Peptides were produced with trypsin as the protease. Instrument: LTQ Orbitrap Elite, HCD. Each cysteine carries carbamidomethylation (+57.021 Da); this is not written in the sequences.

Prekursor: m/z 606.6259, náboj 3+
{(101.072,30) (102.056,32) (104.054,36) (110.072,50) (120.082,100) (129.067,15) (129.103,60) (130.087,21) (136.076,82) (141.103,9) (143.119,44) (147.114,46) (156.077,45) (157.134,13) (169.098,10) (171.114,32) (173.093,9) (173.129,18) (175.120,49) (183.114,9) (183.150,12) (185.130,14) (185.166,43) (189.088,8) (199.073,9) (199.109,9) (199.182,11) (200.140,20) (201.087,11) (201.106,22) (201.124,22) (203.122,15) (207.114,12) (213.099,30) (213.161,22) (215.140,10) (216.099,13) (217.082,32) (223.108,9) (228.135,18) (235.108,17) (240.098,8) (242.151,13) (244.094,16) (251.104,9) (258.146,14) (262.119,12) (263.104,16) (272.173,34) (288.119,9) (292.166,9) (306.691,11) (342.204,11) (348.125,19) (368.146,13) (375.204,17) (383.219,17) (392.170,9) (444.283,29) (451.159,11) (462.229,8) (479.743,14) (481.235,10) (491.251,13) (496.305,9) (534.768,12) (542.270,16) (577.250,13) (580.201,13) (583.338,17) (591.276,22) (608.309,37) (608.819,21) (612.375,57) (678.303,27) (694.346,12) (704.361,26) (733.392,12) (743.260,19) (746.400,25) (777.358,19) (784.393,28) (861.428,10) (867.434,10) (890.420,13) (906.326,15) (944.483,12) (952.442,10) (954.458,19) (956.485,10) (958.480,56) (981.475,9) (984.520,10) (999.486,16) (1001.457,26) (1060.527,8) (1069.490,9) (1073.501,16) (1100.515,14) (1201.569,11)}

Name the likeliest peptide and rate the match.
VASEMVQDPDYSIAHR
ID confidence: 0.99

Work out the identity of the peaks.
101.072 [imm. Q], 102.056 [imm. E], 104.054 [imm. M], 110.072 [imm. H], 136.076 [imm. Y], 143.119 [a2], 171.114 [b2], 175.120 [y1], 258.146 [b3], 288.119 [int ASE], 292.166 [y5²⁺], 348.125 [int SEM], 383.219 [y3], 479.743 [y8²⁺], 496.305 [y4], 583.338 [y5], 746.400 [y6], 861.428 [y7], 958.480 [y8], 1073.501 [y9], 1201.569 [y10]

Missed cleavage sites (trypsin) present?
Zero.